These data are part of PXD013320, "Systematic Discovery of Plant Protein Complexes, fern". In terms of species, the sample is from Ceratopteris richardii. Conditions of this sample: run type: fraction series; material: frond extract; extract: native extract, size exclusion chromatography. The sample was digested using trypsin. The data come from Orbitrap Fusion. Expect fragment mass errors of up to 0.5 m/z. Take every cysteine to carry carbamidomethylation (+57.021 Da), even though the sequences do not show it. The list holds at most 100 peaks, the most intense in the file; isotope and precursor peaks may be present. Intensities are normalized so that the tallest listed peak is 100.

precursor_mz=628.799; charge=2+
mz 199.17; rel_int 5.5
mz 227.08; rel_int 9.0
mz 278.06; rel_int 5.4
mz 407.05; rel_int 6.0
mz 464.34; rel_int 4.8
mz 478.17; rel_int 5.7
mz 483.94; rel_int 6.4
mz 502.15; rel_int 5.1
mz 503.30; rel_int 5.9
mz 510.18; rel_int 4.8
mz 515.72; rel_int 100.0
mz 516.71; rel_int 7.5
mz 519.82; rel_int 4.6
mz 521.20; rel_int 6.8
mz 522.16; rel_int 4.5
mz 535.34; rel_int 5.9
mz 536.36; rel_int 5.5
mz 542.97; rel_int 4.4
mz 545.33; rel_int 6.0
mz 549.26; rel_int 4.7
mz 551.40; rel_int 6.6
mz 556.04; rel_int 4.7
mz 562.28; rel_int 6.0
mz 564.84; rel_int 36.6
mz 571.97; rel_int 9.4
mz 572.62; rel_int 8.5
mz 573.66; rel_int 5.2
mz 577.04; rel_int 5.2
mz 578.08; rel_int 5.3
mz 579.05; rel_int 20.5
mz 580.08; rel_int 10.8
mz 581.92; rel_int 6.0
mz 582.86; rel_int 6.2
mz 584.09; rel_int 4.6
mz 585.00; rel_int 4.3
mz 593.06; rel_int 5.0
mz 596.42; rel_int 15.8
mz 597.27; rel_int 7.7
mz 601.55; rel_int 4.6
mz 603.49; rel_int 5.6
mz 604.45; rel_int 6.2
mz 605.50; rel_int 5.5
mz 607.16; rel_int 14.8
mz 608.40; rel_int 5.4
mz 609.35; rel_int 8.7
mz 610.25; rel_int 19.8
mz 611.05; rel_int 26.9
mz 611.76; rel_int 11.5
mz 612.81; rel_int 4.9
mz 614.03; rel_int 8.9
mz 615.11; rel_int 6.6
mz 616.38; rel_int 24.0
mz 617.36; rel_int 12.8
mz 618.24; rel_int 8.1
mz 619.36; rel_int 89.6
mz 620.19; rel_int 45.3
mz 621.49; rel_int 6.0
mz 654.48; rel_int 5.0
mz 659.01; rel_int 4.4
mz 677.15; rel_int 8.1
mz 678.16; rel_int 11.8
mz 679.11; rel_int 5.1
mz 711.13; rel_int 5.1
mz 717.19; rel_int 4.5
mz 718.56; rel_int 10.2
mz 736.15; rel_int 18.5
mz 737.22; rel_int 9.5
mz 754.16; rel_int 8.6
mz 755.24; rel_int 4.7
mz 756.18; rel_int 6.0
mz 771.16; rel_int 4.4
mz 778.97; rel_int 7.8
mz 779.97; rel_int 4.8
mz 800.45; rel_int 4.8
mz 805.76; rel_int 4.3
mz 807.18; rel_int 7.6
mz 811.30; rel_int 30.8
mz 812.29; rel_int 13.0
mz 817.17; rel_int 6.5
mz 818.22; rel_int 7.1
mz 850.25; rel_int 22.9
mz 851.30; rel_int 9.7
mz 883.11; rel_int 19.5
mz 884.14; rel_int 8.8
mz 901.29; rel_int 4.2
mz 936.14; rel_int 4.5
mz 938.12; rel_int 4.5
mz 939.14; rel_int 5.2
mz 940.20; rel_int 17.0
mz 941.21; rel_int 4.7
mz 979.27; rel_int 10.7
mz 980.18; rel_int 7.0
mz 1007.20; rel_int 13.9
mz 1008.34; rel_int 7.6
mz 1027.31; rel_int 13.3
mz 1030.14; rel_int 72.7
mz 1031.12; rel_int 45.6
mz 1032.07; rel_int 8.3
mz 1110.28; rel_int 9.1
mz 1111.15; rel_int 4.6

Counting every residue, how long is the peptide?
10 residues in total.

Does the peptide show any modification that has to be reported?
Yes, oxidation on M4.

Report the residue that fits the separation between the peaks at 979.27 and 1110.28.
The observed gap, 131.01, agrees with the residue mass of methionine (M), 131.04.

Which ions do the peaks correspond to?
278.06 y2 +MK; 407.05 y3 +E; 478.17 y4 +A; 607.16 y5 +E; 736.15 y6 +E; 883.11 y7 +M[Oxidation]; 1030.14 y8 +F; 515.72 y8^2; 572.62 y9^2 +L; 227.08 b2 +IL; 521.20 b4 +FM[Oxidation]; 850.25 b7 +EEA; 979.27 b8 +E; 1110.28 b9 +M; 619.36 precursor-H2O^2; 737.22 y6 13C; 851.30 b7 13C; 884.14 y7 13C; 980.18 b8 13C; 1031.12 y8 13C; 1111.15 b9 13C

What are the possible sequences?
ILFM[Oxidation]EEAEMK, 0.99

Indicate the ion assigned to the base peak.
m/z 515.72: y8^2, the last 8 residues (FMEEAEMK), charge 2+.